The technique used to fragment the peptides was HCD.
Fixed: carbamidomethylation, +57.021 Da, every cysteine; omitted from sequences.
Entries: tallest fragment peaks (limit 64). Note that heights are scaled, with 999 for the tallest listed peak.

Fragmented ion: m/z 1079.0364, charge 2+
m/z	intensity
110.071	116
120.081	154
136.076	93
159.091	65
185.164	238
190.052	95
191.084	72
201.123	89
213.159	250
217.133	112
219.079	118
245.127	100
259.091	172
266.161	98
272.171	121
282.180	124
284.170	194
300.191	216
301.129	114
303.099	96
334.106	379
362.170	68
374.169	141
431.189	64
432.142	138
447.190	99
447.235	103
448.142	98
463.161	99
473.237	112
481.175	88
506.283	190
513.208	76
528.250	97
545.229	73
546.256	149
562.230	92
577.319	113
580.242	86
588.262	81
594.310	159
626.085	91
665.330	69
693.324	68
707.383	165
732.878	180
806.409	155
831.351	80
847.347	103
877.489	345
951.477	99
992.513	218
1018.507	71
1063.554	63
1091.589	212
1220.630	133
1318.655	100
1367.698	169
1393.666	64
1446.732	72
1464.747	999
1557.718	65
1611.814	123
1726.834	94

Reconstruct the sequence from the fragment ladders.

The precursor has m/z 1079.0364 and charge 2+, which gives a neutral mass of 2156.058 Da.

y series, C-terminal end first, starting from the mass of water plus a proton (19.018):
y2 284.170: +265.152 = possibly H + K
y3 447.235: +163.065 = Y
y4 594.310: +147.075 = F
y5 707.383: +113.073 = L/I
y7 877.489: +170.106 = possibly A + V, or G + L/I
y8 992.513: +115.024 = D
y9 1091.589: +99.076 = V
y10 1220.630: +129.041 = E
y11 1367.698: +147.068 = F
y12 1464.747: +97.049 = P
y13 1611.814: +147.067 = F
y14 1726.834: +115.020 = D
Remainder from the last y ion to MH+: 430.23 = a gap, not read here

b ions read from the N-terminal end; the starting point is a proton (1.007):
b2 213.159: +212.152 = possibly L/I + V
b3 300.191: +87.032 = S
b5 546.256: +246.065 = possibly D + M
b6 693.324: +147.068 = F

Between the cleavages of b 300.191 and y 1726.834, by the precursor mass: 131.05 = M

Together the steps give {212.152}SMDFPFEVD{170.106}LFY{265.152}, with each open stretch written as its mass. Mass does not tell L from I, so L stands for either.

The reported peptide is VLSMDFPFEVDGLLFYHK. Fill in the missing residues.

VL weighs 212.152, for the gap of 212.152.
GL weighs 170.106, for the gap of 170.106.
HK weighs 265.154, for the gap of 265.152.
Calculated mass 2156.065 Da; observed 2156.058 Da.

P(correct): 99%
Assignments:
110.07 imm. H
120.08 imm. F
136.08 imm. Y
185.16 a2
191.08 int(SM-28)
201.12 int(LS)
213.16 b2
217.13 int(FP-28)
219.08 int(SM)
245.13 int(FP)
266.16 y2-18
282.18 b3-18
284.17 y2
300.19 b3
301.13 int(YH)
334.11 int(SMD)
374.17 int(PFE)
447.19 int(LSMD)
447.24 y3
473.24 int(PFEV)
481.18 int(SMDF)
528.25 b5-18
546.26 b5
588.26 int(PFEVD)
594.31 y4
665.33 a6
693.32 b6
707.38 y5
732.88 y12(2+)
806.41 y13(2+)
877.49 y7
992.51 y8
1091.59 y9
1220.63 y10
1367.70 y11
1446.73 y12-18
1464.75 y12
1611.81 y13
1726.83 y14